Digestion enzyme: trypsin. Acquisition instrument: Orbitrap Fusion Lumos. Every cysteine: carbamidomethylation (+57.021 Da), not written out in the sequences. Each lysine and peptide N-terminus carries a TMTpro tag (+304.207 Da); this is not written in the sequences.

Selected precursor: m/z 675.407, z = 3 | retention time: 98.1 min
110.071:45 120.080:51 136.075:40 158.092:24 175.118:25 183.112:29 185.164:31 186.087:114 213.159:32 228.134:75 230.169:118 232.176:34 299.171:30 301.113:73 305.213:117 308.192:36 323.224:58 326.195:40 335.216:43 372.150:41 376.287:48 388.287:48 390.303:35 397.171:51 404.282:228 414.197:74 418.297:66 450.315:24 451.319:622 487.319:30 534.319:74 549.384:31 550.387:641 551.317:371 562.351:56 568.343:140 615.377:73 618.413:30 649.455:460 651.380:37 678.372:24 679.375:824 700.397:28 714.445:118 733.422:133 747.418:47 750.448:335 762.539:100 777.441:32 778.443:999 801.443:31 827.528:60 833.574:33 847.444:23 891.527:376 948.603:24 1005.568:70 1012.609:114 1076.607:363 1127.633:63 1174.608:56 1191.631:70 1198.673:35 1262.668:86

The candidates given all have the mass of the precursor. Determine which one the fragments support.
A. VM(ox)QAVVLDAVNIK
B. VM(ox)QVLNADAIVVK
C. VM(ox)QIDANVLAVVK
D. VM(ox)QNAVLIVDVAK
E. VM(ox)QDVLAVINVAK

Answer: B
Totals of matched b and y ions: 4 for A, 15 for B, 8 for C, 6 for D and 4 for E.

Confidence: 99%
Ion assignments:
451.319  y1
550.387  y2
649.455  y3
762.539  y4
833.574  y5
948.603  y6
404.282  b1
551.317  b2
679.375  b3
778.443  b4
891.527  b5
1005.568  b6
1076.607  b7
1191.631  b8
1262.668  b9
615.377  y9-NH3++
487.319  b2-CH4SO
714.445  b4-CH4SO
827.528  b5-CH4SO
1127.633  b8-CH4SO
1174.608  b8-NH3
1198.673  b9-CH4SO
376.287  a1
651.380  a3
750.448  a4
1012.609  precursor++
158.092  internal-NA-CO
185.164  internal-VL-CO
186.087  internal-NA
213.159  internal-VL
228.134  internal-QV
299.171  internal-LNA
301.113  internal-NAD
372.150  internal-NADA
414.197  internal-LNAD
305.213  whole tag